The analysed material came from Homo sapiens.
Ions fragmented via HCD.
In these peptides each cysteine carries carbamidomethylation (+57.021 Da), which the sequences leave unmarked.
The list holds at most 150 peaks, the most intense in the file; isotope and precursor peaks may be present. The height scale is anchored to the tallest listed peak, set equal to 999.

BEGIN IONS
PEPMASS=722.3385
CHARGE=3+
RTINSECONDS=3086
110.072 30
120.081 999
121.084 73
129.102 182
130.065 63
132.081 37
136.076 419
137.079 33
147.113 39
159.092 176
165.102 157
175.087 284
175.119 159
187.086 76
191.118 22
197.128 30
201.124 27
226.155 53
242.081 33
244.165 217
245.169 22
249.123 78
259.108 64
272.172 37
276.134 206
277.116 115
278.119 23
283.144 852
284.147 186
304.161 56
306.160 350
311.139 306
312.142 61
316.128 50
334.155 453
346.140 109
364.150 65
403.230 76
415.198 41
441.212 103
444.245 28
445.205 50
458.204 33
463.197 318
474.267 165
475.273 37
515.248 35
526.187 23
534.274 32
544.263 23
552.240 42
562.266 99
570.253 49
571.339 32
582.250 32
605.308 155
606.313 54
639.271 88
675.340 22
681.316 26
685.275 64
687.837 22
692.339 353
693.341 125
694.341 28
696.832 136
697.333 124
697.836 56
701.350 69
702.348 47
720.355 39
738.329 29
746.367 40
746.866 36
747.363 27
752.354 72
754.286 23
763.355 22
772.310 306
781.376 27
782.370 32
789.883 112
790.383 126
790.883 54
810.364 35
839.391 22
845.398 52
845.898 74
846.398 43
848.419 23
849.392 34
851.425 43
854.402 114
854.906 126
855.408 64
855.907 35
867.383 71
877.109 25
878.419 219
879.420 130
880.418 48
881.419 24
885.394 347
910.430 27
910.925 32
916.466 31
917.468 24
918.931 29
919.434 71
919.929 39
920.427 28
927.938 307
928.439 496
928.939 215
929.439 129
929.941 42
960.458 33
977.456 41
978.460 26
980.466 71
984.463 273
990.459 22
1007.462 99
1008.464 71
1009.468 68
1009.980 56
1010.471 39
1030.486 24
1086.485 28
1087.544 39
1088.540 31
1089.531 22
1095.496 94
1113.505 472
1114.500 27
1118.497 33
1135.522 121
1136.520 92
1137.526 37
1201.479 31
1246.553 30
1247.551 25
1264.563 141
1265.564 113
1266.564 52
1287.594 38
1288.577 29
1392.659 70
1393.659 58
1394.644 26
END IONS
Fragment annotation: 120.081 is imm(F), 283.144 is a2, 928.439 is y15^2 isotope, 136.076 is imm(Y), 692.339 is y6, 927.938 is y15^2, 311.139 is b2, 878.419 is y7, 928.939 is y15^2 2nd isotope, 284.147 is a2 isotope, 159.092 is imm(W), 474.267 is y4, 175.119 is y1, 605.308 is y5, 1264.563 is y10, 696.832 is y11^2, 879.420 is y7 isotope, 929.439 is y15^2 3rd isotope, 854.906 is y14^2 isotope, 790.383 is y13^2 isotope, 693.341 is y6 isotope, 697.333 is y11^2 isotope, 1135.522 is y9, 277.116 is int FE, 854.402 is y14^2, 1265.564 is y10 isotope, 789.883 is y13^2, 346.140 is int FES-H2O, 1007.462 is y8, 1136.520 is y9 isotope, 249.123 is int FE-CO, 403.230 is y3, 845.898 is y14-NH3^2, 121.084 is imm(F) isotope, 1008.464 is y8 isotope, 1392.659 is y11, 1009.468 is y8 2nd isotope, 364.150 is int FES, 259.108 is int FE-H2O, 855.408 is y14^2 2nd isotope, 312.142 is b2 isotope, 1393.659 is y11 isotope, 697.836 is y11^2 2nd isotope, 304.161 is y2, 606.313 is y5 isotope, 790.883 is y13^2 2nd isotope, 845.398 is y14-H2O^2, 1266.564 is y10 2nd isotope, 316.128 is int EW, 880.418 is y7 2nd isotope, 846.398 is y14-NH3^2 isotope, 746.367 is y12^2, 1010.471 is y8 3rd isotope, 1287.594 is b10, 475.273 is y4 isotope, 1137.526 is y9 2nd isotope, 746.866 is y12^2 isotope, 855.907 is y14^2 3rd isotope, 515.248 is int KEQE, 137.079 is imm(Y) isotope, 458.204 is b3, 1118.497 is y9-NH3, 1246.553 is y10-H2O, 918.931 is y15-H2O^2, 444.245 is int ESVK, 694.341 is y6 2nd isotope, 747.363 is y12^2 2nd isotope, 781.376 is y13-NH3^2, 1247.551 is y10-H2O isotope, 1030.486 is b8, 881.419 is y7 3rd isotope, 278.119 is int FE isotope
Candidates:
1. FYFESVKEQEWSMAVER: 99%
Modifications: none
Formula: C99H141N23O30S
Theoretical neutral mass: 2163.9935 Da
Mass error: +0.1 ppm
Share of listed intensity explained: 59%
From protein: Inositol polyphosphate 5-phosphatase OCRL (OCRL, Q01968)
Protein's organism: Homo sapiens
Measured neutral mass: 2163.994 Da